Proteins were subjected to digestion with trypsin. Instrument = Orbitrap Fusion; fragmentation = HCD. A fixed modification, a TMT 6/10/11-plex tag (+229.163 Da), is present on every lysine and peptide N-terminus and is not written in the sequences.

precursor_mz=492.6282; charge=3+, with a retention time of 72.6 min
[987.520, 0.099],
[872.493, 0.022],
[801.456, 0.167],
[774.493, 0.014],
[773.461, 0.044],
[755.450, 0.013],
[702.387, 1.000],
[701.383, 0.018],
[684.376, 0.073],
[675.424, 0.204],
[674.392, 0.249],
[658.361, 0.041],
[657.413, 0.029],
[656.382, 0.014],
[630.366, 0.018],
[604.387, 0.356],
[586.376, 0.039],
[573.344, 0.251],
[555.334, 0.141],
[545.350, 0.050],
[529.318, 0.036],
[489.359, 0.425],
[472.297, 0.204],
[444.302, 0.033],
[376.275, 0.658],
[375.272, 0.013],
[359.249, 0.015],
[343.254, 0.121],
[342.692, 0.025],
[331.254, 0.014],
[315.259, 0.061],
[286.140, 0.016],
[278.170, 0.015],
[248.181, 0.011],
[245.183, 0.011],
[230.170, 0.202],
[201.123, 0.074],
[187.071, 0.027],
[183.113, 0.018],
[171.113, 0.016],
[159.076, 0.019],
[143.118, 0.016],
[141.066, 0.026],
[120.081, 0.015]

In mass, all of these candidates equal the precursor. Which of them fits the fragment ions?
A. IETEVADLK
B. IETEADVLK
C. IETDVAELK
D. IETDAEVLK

Choice A, IETEVADLK. b and y ion matches: 13 for A, 9 for B, 7 for C and 7 for D.

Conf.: high, 99%
Annotation: 702.39 (b4), 376.28 (y1), 489.36 (y2), 604.39 (y3), 573.34 (b3), 674.39 (a4), 675.42 (y4), 472.30 (b2), 230.17 (intact tag), 801.46 (b5), 555.33 (b3-H2O), 343.25 (b1), 987.52 (b7), 684.38 (b4-H2O), 315.26 (a1), 545.35 (a3), 773.46 (a5), 586.38 (y3-H2O), 444.30 (a2), 657.41 (y4-H2O), 187.07 (int(AD)), 872.49 (b6), 159.08 (int(AD-CO)), 286.14 (int(VAD)), 143.12 (int(VA-CO)), 171.11 (int(VA)), 359.25 (y1-NH3), 774.49 (y5), 245.18 (y2++)